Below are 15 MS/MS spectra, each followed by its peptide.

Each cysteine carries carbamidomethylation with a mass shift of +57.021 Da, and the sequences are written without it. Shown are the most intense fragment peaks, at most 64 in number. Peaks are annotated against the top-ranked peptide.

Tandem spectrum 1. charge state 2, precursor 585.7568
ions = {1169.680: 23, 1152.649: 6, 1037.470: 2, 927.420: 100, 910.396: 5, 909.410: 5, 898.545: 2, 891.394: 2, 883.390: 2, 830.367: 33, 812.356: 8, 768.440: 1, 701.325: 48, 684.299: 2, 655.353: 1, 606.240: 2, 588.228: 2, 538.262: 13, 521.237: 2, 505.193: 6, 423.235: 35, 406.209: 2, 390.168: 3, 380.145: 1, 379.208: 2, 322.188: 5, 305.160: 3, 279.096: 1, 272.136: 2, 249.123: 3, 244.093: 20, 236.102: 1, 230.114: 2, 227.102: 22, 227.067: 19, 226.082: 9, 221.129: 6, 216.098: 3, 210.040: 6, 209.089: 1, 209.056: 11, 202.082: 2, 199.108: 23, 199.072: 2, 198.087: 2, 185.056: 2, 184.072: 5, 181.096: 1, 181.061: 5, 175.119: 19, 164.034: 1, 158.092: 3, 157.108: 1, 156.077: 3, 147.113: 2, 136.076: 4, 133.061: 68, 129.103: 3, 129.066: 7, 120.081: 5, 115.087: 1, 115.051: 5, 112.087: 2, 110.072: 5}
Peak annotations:
immonium R-NH3 112.087
immonium F 120.081
immonium Y 136.076
y1-H2O 157.108
y1-NH3 158.092
y1 175.119
internal-PE-CO 199.108
a2 216.098
internal-TF-CO 221.129
b2-H2O 226.082
b2-NH3 227.067
internal-PE 227.102
b2 244.093
internal-TF 249.123
internal-YD 279.096
y2-NH3 305.160
y2 322.188
internal-YDT 380.145
internal-PEY 390.168
y3-NH3 406.209
y3 423.235
internal-PEYD 505.193
y4-NH3 521.237
y4 538.262
internal-PEYDT 606.240
y5-NH3 684.299
y5 701.325
y6-H2O 812.356
y6 830.367
y7-H2O 909.410
y7-NH3 910.396
y7 927.420
y8-H2O 1037.470
Peptide: DQPEYDTFR
Assignment confidence: 99%
Alternatives: nothing close
Molecular formula: C51H71N13O19 | Precursor error: +0.1 ppm

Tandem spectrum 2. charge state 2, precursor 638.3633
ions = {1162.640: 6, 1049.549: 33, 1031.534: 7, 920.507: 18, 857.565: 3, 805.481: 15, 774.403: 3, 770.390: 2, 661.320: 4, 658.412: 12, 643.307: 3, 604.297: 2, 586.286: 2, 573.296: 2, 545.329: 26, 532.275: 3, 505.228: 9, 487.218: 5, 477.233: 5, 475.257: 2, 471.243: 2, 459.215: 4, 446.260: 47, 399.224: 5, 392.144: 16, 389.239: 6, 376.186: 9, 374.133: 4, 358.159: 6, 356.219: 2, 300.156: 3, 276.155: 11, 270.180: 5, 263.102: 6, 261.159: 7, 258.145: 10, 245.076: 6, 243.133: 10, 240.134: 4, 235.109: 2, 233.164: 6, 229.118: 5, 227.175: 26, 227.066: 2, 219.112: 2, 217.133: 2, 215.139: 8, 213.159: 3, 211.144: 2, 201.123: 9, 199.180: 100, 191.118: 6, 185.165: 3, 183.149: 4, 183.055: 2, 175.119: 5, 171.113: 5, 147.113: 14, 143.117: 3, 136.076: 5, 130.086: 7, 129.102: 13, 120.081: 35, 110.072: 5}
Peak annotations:
immonium F 120.081
y1-H2O 129.102
y1-NH3 130.086
internal-GL-CO 143.117
y1 147.113
internal-GL 171.113
internal-LV-CO 185.165
a2 199.180
internal-LV 213.159
internal-LE-CO 215.139
internal-ED-H2O 227.066
b2 227.175
internal-FL-CO 233.164
internal-DF-CO 235.109
internal-LE 243.133
internal-ED 245.076
y2-H2O 258.145
internal-FL 261.159
internal-DF 263.102
internal-LVG 270.180
y2 276.155
internal-GLE 300.156
b3 356.219
internal-LED 358.159
internal-EDF-H2O 374.133
internal-DFL 376.186
y3 389.239
internal-EDF 392.144
internal-VGLE 399.224
y4 446.260
b4 471.243
internal-DFLV 475.257
internal-LEDF 505.228
y5 545.329
y6 658.412
y7 805.481
y8 920.507
y9-H2O 1031.534
y9 1049.549
y10 1162.640
Peptide: LLEDFLVGLEK
Assignment confidence: 99%
Alternatives: nothing close
Molecular formula: C60H98N12O18 | Precursor error: -0.1 ppm

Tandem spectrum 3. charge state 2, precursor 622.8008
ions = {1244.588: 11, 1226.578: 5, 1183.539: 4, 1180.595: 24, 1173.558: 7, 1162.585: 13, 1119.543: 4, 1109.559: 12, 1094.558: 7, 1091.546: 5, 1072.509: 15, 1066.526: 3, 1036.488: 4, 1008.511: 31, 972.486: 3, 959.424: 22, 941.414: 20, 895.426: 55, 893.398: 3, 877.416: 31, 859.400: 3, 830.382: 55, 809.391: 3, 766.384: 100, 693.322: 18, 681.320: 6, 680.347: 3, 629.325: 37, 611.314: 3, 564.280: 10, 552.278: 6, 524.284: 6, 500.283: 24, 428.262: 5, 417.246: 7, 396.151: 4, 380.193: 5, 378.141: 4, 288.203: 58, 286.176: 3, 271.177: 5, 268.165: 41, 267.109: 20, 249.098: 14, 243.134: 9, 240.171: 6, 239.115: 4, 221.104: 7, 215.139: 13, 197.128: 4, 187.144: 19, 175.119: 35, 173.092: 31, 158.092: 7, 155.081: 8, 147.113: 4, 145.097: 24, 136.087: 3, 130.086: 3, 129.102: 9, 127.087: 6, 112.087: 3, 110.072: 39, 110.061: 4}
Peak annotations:
immonium H 110.072
immonium R-NH3 112.087
a2 145.097
b2-H2O 155.081
y1-NH3 158.092
b2 173.092
y1 175.119
internal-TI-CO 187.144
internal-TI-H2O 197.128
internal-TI 215.139
internal-EH-CO 239.115
internal-IE 243.134
internal-EH-H2O 249.098
internal-EH 267.109
b3-H2O 268.165
y2-NH3 271.177
b3 286.176
y2 288.203
internal-EHE-H2O 378.141
internal-IEH 380.193
internal-EHE 396.151
y3 417.246
y4-CH4SO 500.283
a5 524.284
b5 552.278
y4 564.280
y5-CH4SO 629.325
b6 681.320
y5 693.322
y6-CH4SO 766.384
y6 830.382
b8-CH4SO 893.398
y7-CH4SO 895.426
y7-H2O 941.414
y7 959.424
y8-CH4SO 1008.511
y8 1072.509
y9-CH4SO 1109.559
y9 1173.558
precursor 1244.588
Peptide: ATIEHEM[Oxidation]ELR
Assignment confidence: 99%
Alternatives: nothing close
Molecular formula: C51H85N15O19S | Precursor error: +0.3 ppm

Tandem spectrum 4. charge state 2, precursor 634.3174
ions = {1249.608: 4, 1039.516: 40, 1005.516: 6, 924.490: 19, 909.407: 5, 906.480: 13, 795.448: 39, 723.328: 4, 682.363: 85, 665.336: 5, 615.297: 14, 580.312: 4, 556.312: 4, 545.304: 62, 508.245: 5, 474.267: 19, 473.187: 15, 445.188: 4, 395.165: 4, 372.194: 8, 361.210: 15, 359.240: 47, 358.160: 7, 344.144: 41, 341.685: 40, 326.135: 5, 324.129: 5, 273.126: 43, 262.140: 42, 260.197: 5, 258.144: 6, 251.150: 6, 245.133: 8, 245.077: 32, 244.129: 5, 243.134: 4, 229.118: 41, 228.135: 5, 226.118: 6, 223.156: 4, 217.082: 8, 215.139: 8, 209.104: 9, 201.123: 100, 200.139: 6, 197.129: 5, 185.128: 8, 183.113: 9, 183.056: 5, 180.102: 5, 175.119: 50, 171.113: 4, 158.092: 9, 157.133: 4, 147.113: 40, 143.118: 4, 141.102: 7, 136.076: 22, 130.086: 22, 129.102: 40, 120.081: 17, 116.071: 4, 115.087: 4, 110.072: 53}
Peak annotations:
immonium H 110.072
internal-AL-CO 157.133
y1-NH3 158.092
y1 175.119
internal-AL 185.128
a2 201.123
internal-HA 209.104
internal-EL-CO 215.139
internal-DE-CO 217.082
internal-LH-CO 223.156
b2 229.118
internal-EL 243.134
internal-DE 245.077
internal-LH 251.150
internal-HAD 324.129
b3-H2O 326.135
y6^2+ 341.685
b3 344.144
internal-LDE 358.160
y3 359.240
internal-HADA 395.165
b4 473.187
y4 474.267
y5 545.304
y6-NH3 665.336
y6 682.363
b6 723.328
y7 795.448
y8-H2O 906.480
y8 924.490
y9 1039.516
Peptide: DLDELHADALR
Assignment confidence: 99%
Alternatives: nothing close
Molecular formula: C53H86N16O20 | Precursor error: -0.1 ppm

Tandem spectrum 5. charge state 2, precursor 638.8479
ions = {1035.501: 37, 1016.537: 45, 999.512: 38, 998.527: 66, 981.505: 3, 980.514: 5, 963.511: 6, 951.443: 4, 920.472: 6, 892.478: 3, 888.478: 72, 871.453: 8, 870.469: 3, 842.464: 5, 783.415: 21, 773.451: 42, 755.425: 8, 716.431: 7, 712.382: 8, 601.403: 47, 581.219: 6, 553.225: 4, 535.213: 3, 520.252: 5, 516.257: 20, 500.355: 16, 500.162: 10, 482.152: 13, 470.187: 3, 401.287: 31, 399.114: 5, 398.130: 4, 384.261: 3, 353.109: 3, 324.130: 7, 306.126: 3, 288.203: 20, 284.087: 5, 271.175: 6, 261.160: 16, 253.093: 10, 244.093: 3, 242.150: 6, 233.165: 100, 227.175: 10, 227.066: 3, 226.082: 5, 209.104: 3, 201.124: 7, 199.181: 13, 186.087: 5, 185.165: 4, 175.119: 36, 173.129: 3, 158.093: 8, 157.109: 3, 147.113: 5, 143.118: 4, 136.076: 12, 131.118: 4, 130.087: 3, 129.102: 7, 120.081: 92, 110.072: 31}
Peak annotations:
immonium F 120.081
y1-H2O 157.109
y1-NH3 158.093
internal-TV-CO 173.129
y1 175.119
internal-IL-CO 199.181
internal-TV 201.124
internal-IL 227.175
a2 233.165
internal-IQ 242.150
internal-QD 244.093
b2 261.160
y2-NH3 271.175
y2 288.203
y3-NH3 384.261
y3 401.287
y4 500.355
y5 601.403
y6 716.431
y7 773.451
y8-H2O 870.469
y8-NH3 871.453
y8 888.478
y9-H2O 998.527
y9-NH3 999.512
y9 1016.537
Peptide: FIQDGDTVILR
Assignment confidence: 99%
Alternatives: nothing close
Molecular formula: C57H93N15O18 | Precursor error: -0.8 ppm

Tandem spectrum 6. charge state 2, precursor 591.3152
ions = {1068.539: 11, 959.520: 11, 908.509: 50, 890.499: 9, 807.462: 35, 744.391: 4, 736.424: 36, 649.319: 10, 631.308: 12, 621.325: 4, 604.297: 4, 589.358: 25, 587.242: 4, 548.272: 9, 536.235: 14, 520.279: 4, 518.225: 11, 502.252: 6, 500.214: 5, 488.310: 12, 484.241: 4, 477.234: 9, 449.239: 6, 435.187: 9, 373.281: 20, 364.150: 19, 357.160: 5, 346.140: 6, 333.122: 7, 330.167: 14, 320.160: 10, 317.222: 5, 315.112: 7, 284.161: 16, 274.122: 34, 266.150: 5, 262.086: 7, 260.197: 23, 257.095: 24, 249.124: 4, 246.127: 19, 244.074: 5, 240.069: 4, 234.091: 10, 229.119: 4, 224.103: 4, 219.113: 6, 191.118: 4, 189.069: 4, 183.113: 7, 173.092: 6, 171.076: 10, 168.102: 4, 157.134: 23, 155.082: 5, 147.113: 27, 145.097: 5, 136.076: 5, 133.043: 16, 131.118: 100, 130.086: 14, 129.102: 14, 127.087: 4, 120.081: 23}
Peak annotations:
immonium F 120.081
y1-H2O 129.102
y1-NH3 130.086
immonium C(cam) 133.043
internal-TA-CO 145.097
y1 147.113
internal-TA-H2O 155.082
internal-TA 173.092
internal-AF-CO 191.118
internal-AF 219.113
internal-DL 229.119
internal-CT-CO 234.091
internal-CT-H2O 244.074
a2 246.127
internal-FT 249.124
y2 260.197
internal-CT 262.086
b2 274.122
internal-CTA-H2O 315.112
internal-TAF 320.160
internal-TDL 330.167
internal-CTA 333.122
internal-FTD-H2O 346.140
b3-H2O 357.160
internal-FTD 364.150
y3 373.281
internal-AFTD 435.187
internal-FTDL 477.234
y4 488.310
y5 589.358
y6 736.424
y7 807.462
y8-H2O 890.499
y8 908.509
y9 1068.539
Peptide: LCTAFTDLLK
Assignment confidence: 99%
Alternatives: nothing close
Molecular formula: C53H88N12O16S | Precursor error: -0.3 ppm

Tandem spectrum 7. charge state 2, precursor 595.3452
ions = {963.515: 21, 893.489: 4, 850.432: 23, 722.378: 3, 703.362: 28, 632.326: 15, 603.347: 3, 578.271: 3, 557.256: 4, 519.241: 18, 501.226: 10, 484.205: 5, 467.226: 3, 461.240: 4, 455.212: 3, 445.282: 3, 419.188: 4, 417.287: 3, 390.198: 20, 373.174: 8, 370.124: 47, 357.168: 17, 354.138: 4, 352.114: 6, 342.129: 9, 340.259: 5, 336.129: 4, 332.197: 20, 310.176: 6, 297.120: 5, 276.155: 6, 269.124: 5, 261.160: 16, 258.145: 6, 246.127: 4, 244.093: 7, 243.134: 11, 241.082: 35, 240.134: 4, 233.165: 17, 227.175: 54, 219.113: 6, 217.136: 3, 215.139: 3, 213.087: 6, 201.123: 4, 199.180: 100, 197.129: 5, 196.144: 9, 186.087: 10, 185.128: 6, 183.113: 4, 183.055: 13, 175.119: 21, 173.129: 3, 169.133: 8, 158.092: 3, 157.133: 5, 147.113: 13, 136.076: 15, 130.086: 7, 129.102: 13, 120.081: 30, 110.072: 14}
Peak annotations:
immonium F 120.081
y1-H2O 129.102
y1-NH3 130.086
y1 147.113
internal-AI-CO 157.133
internal-AI 185.128
a2 199.180
internal-IE-CO 215.139
internal-FA 219.113
b2 227.175
internal-LF-CO 233.165
internal-IE 243.134
internal-EN 244.093
y2-H2O 258.145
internal-LF 261.160
y2 276.155
internal-LFA 332.197
b3 340.259
y3-NH3 373.174
y3 390.198
internal-ILFA 445.282
internal-FAIE 461.240
y4-H2O 501.226
y4 519.241
y5 632.326
y6 703.362
y7 850.432
y8 963.515
Peptide: LILFAIENEK
Assignment confidence: 99%
Alternatives: nothing close
Molecular formula: C56H92N12O16 | Precursor error: +0.4 ppm

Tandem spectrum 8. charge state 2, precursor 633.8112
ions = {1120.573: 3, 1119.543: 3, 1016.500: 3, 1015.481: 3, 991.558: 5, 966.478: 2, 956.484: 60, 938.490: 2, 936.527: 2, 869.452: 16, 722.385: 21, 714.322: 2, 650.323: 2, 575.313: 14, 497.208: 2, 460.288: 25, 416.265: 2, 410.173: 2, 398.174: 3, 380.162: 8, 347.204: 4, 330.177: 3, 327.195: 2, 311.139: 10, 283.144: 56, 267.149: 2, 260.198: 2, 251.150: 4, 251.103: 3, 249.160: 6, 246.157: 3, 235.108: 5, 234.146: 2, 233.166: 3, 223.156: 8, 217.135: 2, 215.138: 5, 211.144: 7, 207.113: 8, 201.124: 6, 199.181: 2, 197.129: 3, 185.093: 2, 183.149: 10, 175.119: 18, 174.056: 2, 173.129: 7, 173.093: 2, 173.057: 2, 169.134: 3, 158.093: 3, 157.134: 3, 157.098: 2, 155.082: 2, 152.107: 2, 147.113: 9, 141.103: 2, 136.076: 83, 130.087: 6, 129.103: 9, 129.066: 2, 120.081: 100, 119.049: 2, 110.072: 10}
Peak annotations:
immonium F 120.081
immonium Y 136.076
internal-TA-H2O 155.082
y1-NH3 158.093
internal-TA 173.093
y1 175.119
internal-LT-H2O 197.129
internal-SF-CO 207.113
internal-LT 215.138
internal-SF 235.108
y2 246.157
internal-YS 251.103
a2 283.144
b2 311.139
y3-NH3 330.177
y3 347.204
b3-H2O 380.162
b3 398.174
internal-FFD 410.173
y4 460.288
y5 575.313
y6 722.385
y7 869.452
y8 956.484
y9 1119.543
Peptide: FYSFFDLTAR
Assignment confidence: 99%
Alternatives: nothing close
Molecular formula: C62H83N13O16 | Precursor error: -0.2 ppm

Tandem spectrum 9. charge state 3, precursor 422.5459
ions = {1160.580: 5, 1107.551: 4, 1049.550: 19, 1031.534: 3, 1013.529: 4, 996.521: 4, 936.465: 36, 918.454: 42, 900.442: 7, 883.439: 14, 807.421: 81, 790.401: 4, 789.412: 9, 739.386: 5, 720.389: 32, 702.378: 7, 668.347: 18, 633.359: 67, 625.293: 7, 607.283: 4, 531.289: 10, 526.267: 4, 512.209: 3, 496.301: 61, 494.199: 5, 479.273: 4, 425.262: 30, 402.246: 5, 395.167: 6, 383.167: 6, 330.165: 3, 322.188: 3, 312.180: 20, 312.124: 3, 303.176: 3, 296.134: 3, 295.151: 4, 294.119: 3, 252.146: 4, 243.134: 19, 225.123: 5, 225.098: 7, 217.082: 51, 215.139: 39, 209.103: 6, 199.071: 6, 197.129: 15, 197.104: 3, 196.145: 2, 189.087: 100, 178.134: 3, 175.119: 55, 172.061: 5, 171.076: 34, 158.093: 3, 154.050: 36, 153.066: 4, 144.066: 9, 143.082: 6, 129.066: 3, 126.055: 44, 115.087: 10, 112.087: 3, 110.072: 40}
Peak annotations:
immonium H 110.072
immonium R-NH3 112.087
y1-NH3 158.093
y1 175.119
a2 189.087
internal-SH-CO 197.104
b2-H2O 199.071
internal-HA 209.103
internal-EL-CO 215.139
b2 217.082
internal-SH 225.098
internal-EL-H2O 225.123
internal-EL 243.134
y2-NH3 295.151
internal-SHA 296.134
y2 312.180
internal-HAL 322.188
b3 330.165
internal-SSHA 383.167
y3 425.262
y4-NH3 479.273
y4 496.301
y5 633.359
y6-H2O 702.378
y6 720.389
y7-H2O 789.412
y7-NH3 790.401
y7 807.421
y8-H2O 918.454
y8 936.465
y9-H2O 1031.534
y9 1049.550
y10-H2O 1160.580
Peptide: SELESSHALHR
Assignment confidence: 99%
Alternatives: nothing close
Molecular formula: C52H84N18O19 | Precursor error: -0.1 ppm | Protein: Spectrin alpha chain isoform X1 (LOC118262349, A0A9R0DVP7) | Protein's organism: Spodoptera frugiperda

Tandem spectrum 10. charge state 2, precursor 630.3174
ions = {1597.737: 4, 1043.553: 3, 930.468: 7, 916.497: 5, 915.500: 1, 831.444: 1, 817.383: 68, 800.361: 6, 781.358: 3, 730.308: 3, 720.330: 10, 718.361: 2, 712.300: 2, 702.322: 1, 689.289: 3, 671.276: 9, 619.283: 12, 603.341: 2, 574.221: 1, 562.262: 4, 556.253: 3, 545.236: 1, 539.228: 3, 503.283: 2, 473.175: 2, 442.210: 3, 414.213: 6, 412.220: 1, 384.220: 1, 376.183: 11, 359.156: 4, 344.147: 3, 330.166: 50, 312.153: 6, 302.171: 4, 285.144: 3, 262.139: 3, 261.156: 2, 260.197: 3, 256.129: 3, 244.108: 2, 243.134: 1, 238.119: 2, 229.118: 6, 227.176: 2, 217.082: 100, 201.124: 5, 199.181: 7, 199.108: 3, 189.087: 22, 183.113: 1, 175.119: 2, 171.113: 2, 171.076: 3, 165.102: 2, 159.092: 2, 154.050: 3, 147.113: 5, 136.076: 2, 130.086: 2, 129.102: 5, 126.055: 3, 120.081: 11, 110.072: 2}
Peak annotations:
y1-H2O 129.102
y1-NH3 130.086
y1 147.113
immonium W 159.092
internal-PT-CO 171.113
a2 189.087
internal-PT 199.108
internal-LL-CO 199.181
b2 217.082
internal-LL 227.176
internal-PTG-H2O 238.119
internal-EL 243.134
internal-GW 244.108
internal-PTG 256.129
y2 262.139
a3 302.171
b3-H2O 312.153
b3 330.166
y3-NH3 359.156
y3 376.183
internal-PTGW 442.210
internal-GWND 473.175
y4-NH3 545.236
internal-PTGWN 556.253
y4 562.262
y5 619.283
internal-PTGWND 671.276
y6-H2O 702.322
y6 720.330
y7-NH3 800.361
y7 817.383
y8 930.468
y9 1043.553
Peptide: SELLPTGWNDK
Assignment confidence: 99%
Alternatives: nothing close
Molecular formula: C56H86N14O19 | Precursor error: +0.7 ppm

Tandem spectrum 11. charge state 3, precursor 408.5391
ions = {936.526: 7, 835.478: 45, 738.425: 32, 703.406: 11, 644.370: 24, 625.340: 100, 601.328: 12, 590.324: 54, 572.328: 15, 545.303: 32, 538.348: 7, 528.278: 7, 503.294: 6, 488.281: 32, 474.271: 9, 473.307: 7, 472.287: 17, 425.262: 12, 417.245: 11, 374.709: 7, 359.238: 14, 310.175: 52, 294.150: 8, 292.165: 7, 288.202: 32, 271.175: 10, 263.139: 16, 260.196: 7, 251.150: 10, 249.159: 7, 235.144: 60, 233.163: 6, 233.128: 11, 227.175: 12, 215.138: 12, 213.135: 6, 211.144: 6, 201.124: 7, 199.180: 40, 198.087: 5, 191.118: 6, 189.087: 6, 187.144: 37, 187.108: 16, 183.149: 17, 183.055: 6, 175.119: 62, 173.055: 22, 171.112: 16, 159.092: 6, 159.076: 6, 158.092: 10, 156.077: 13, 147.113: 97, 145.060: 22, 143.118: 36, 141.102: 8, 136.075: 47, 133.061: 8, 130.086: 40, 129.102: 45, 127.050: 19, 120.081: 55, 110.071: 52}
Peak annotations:
immonium H 110.071
a2 145.060
y1-NH3 158.092
b2 173.055
y1 175.119
y2-NH3 271.175
y2 288.202
y3 359.238
y4 488.281
y5 625.340
y6 738.425
y7 835.478
y8 936.526
Peptide: DGDTPLHEALR
Assignment confidence: 99%
Alternatives: nothing close
Molecular formula: C51H82N16O19 | Precursor error: +1.0 ppm

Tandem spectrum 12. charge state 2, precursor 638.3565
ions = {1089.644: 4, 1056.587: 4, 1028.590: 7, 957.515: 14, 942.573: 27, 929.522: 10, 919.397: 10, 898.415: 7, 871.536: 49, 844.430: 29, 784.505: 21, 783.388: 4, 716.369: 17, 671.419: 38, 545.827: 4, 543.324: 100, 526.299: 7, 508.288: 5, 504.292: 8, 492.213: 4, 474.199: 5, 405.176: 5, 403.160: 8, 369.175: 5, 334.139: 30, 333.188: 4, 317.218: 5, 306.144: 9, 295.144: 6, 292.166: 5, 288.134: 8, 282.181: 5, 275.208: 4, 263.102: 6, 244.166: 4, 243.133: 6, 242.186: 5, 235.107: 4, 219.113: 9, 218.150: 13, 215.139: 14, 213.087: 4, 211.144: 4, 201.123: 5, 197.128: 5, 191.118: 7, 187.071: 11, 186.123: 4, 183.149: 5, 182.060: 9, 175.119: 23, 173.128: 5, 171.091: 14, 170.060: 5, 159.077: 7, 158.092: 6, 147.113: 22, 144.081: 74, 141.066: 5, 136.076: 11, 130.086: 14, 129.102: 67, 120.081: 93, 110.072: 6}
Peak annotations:
immonium F 120.081
y1-NH3 158.092
a2 159.077
internal-SL-CO 173.128
y1 175.119
internal-PI-CO 183.149
b2 187.071
internal-FA-CO 191.118
internal-SL 201.123
internal-PI 211.144
internal-FA 219.113
internal-DF-CO 235.107
internal-LK 242.186
internal-DF 263.102
internal-PIA 282.181
a3 306.144
y3 333.188
b3 334.139
b4 405.176
b5-H2O 474.199
b5 492.213
y5-NH3 526.299
y5 543.324
y6 671.419
y7 784.505
y8 871.536
y9 942.573
y10 1089.644
Peptide: ADFASLKPIASR
Assignment confidence: 99%
Alternatives: nothing close
Molecular formula: C57H94N16O17 | Precursor error: +0.1 ppm

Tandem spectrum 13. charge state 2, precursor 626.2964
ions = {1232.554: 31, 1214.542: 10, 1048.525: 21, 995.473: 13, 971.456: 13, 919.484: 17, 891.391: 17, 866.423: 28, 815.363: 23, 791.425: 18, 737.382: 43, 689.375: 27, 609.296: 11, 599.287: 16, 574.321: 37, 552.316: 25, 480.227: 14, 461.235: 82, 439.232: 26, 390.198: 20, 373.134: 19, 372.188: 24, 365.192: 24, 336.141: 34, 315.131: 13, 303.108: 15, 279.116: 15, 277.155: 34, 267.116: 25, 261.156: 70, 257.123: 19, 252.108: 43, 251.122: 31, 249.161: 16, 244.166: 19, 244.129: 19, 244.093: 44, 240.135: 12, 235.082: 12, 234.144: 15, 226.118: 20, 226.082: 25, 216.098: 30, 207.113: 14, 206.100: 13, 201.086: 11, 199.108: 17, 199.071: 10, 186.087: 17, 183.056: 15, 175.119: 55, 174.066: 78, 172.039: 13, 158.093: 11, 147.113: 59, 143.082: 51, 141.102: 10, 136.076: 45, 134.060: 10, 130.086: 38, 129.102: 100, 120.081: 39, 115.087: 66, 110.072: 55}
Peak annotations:
a2 115.087
y1-H2O 129.102
y1-NH3 130.086
immonium Y 136.076
b2 143.082
y1 147.113
y2-NH3 244.129
b3 257.123
y2 261.156
internal-ANE 315.131
y3-H2O 372.188
internal-NEE 373.134
y3 390.198
y4 461.235
y5 574.321
y6 737.382
y7 866.423
y8 995.473
Peptide: AANEEYIAENK
Assignment confidence: 99%
Alternatives: nothing close
Molecular formula: C53H82N14O21 | Precursor error: +0.3 ppm

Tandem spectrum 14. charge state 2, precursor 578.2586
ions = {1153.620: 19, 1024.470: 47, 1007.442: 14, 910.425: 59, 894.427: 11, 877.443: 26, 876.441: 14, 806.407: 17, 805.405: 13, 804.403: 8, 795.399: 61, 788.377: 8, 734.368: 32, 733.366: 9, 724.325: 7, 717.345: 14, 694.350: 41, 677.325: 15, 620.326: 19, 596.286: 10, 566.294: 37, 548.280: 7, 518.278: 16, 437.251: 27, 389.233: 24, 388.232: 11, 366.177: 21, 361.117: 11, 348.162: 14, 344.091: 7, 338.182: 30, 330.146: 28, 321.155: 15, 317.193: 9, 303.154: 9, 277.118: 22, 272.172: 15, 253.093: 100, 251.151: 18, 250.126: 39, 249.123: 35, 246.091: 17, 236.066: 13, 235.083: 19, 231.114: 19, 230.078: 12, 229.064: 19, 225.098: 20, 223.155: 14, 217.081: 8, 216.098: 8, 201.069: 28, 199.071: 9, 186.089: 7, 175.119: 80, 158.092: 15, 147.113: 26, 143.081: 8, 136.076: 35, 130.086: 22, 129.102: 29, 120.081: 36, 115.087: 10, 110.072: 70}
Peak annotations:
immonium Y 136.076
y1-NH3 158.092
y1 175.119
b2-NH3 229.064
b2 246.091
y2-NH3 321.155
y2 338.182
b3-NH3 344.091
b3 361.117
y3 437.251
y4-H2O 548.280
y4 566.294
y5-NH3 677.325
y5 694.350
y6 795.399
y7 910.425
y8-NH3 1007.442
y8 1024.470
Peptide: MNDTQEVYR
Assignment confidence: 99%
Alternatives: nothing close
Molecular formula: C47H74N14O18S | Precursor error: +0.0 ppm | Protein: Large ribosomal subunit protein mL42 (SFRICE_009326, A0A2H1X136) | Protein's organism: Spodoptera frugiperda

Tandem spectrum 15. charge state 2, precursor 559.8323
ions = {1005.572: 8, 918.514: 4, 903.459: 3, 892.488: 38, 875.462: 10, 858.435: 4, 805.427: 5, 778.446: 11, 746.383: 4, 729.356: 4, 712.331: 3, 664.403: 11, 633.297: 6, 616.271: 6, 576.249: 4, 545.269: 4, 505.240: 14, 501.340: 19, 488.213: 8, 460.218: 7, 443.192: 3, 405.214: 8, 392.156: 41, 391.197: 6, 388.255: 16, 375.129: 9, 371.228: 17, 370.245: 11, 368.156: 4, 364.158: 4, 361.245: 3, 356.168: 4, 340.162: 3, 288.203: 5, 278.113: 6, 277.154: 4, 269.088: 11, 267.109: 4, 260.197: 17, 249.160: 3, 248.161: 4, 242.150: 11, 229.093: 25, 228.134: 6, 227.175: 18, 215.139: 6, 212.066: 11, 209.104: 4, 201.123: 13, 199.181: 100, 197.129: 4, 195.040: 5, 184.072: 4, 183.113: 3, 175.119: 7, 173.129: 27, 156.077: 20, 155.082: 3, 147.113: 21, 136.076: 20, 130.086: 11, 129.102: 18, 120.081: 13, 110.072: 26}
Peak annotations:
y1-H2O 129.102
y1-NH3 130.086
immonium Y 136.076
y1 147.113
a2 199.181
b2 227.175
internal-IN 228.134
internal-NN 229.093
internal-LQ 242.150
internal-YL-CO 249.160
y2 260.197
internal-YL 277.154
internal-NY 278.113
y3-H2O 370.245
y3-NH3 371.228
y3 388.255
internal-NYL 391.197
internal-NNY 392.156
internal-YLQ 405.214
y4 501.340
internal-INNY 505.240
y5 664.403
y6 778.446
y7-NH3 875.462
y7 892.488
y8 1005.572
Peptide: IINNYLQLK
Assignment confidence: 99%
Alternatives: nothing close
Molecular formula: C52H87N13O14 | Precursor error: +0.4 ppm

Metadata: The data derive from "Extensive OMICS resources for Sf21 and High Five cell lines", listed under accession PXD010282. The study covers Spodoptera frugiperda and Trichoplusia ni. For digestion, trypsin was used. Where isotope peaks gave a fragment's charge, it was converted to its singly charged m/z.